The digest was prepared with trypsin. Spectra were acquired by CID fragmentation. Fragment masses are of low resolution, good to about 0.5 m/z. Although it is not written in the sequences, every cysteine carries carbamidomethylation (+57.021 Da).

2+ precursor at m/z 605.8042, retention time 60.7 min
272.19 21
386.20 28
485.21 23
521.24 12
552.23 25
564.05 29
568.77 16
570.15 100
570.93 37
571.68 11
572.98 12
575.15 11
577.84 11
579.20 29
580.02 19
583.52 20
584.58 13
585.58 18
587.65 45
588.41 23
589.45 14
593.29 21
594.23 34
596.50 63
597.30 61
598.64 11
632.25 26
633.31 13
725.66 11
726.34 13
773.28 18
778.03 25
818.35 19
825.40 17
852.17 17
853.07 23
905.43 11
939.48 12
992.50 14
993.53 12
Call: AFSSWFVNPR
Match confidence: high, 99%
Calculated monoisotopic mass: 1209.5931 Da
Bond coverage: 8 of 9
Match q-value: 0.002
Neutral mass: 1209.594 Da
Cleavage: one end was not made by the enzyme
Stretches of unproven order: P9-R10
Fragment assignments: 272.19 y2 | 386.20 y3 | 485.21 y4 | 632.25 y5 | 818.35 y6 | 905.43 y7 | 992.50 y8 | 570.15 y9²⁺ | 579.20 b5 | 726.34 b6 | 825.40 b7 | 939.48 b8 | 596.50 parent-H2O²⁺ | 633.31 y5+i